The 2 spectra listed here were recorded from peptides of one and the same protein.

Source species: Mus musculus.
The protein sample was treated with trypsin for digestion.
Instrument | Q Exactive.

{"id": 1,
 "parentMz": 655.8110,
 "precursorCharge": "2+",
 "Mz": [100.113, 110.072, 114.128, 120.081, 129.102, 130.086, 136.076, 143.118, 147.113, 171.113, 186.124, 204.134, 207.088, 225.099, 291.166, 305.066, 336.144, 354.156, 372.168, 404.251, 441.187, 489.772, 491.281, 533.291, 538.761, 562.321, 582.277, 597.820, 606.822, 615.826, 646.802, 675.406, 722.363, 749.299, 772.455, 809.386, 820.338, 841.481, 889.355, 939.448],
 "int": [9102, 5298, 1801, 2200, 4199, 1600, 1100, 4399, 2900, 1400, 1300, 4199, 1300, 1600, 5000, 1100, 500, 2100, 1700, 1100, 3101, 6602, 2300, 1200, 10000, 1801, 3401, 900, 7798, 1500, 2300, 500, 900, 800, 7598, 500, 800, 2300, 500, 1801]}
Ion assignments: {"imm H": 110.072, "imm F": 120.081, "y1-18": 129.102, "y1-17": 130.086, "y1": 147.113, "y2-18": 186.124, "y2": 204.134, "int(SH-18)": 207.088, "int(SH)": 225.099, "y3": 291.166, "int(HS(ph))": 305.066, "b3-18": 354.156, "b3": 372.168, "y4": 404.251, "b4-98": 441.187, "y10-98^2": 489.772, "y5": 491.281, "y11-98^2": 533.291, "y10^2": 538.761, "y6": 562.321, "y11^2": 582.277, "precursor-98^2": 606.822, "precursor-18^2": 646.802, "y7": 675.406, "b7-98": 722.363, "b6": 749.299, "y8": 772.455, "b8-98": 809.386, "b7": 820.338, "y9-98": 841.481, "b8-18": 889.355, "y9": 939.448}
Best hit: FSHS(ph)PLASLSGK (prob. 99%)

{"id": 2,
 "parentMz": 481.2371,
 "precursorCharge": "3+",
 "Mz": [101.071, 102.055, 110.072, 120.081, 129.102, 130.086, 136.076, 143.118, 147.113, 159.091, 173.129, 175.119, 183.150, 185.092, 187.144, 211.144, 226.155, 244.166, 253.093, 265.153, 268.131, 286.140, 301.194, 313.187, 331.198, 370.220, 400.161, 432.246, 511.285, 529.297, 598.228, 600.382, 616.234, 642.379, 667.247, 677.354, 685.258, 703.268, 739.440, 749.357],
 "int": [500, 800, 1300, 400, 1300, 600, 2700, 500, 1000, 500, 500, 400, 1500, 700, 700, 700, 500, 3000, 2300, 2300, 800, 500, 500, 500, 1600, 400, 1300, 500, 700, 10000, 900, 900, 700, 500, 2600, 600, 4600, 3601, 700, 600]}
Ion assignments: {"imm E": 102.055, "imm H": 110.072, "imm F": 120.081, "y1-18": 129.102, "y1-17": 130.086, "y1": 147.113, "int(PL-28)": 183.150, "int(SP)": 185.092, "int(PL)": 211.144, "y2-18": 226.155, "y2": 244.166, "b2": 253.093, "y5^2": 265.153, "int(PTS-18)": 268.131, "int(PTS)": 286.140, "y3-18": 313.187, "y3": 331.198, "y7^2": 370.220, "b3": 400.161, "y4": 432.246, "y5-18": 511.285, "y5": 529.297, "b5-18": 598.228, "b5": 616.234, "y6": 642.379, "b6-18": 685.258, "b6": 703.268, "y7": 739.440}
Best hit: N(deam)HFESSPLPTSPK (prob. 98%)

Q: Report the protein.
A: Potassium voltage-gated channel subfamily B member 1 (Kcnb1, Q03717).

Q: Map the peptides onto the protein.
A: FSHSPLASLSGK (604-615), NHFESSPLPTSPK (794-806).

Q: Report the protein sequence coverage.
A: covered=25; length=857 residues; coverage=3%